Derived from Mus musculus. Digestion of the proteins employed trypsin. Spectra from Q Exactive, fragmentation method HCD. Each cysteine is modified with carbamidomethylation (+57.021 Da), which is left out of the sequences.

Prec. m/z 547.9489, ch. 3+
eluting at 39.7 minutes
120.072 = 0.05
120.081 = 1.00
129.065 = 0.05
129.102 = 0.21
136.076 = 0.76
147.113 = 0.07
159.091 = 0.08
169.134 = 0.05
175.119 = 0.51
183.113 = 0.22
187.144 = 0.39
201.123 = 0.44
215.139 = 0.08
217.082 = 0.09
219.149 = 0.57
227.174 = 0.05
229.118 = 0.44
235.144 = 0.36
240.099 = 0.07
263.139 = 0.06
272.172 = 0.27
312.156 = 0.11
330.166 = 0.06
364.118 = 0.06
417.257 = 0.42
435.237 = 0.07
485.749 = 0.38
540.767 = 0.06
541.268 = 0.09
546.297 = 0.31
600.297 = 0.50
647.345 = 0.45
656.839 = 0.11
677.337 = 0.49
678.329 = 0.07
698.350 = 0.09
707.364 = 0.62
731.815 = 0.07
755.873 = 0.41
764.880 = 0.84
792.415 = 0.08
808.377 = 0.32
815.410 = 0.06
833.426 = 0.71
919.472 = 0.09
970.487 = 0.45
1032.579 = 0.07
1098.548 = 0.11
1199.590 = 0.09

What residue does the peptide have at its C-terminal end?
Arginine [R].

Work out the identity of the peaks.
{"175.119": "y1 +R", "417.257": "y2 +K(gg)", "546.297": "y3 +E", "647.345": "y4 +T", "833.426": "y5 +W", "970.487": "y6 +H", "485.749": "y6++", "1098.548": "y7 +Q", "1199.590": "y8 +T", "600.297": "y8++", "656.839": "y9++ +L", "707.364": "y10++ +T", "764.880": "y11++ +D", "229.118": "b2 +ID", "330.166": "b3 +T", "815.410": "y5-H2O", "540.767": "y7-H2O++", "541.268": "y7-NH3++", "698.350": "y10-H2O++", "755.873": "y11-H2O++", "312.156": "b3-H2O", "201.123": "a2", "187.144": "internal-TL-CO", "215.139": "internal-TL", "217.082": "internal-DT", "159.091": "imm. W"}

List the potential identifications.
IDTLTQHWTEK(gg)R
Assignment confidence: secure, 99%
Other contenders: n/a

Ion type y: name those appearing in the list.
y1, y2, y3, y4, y5, y6, y7, y8, y9, y10 and y11.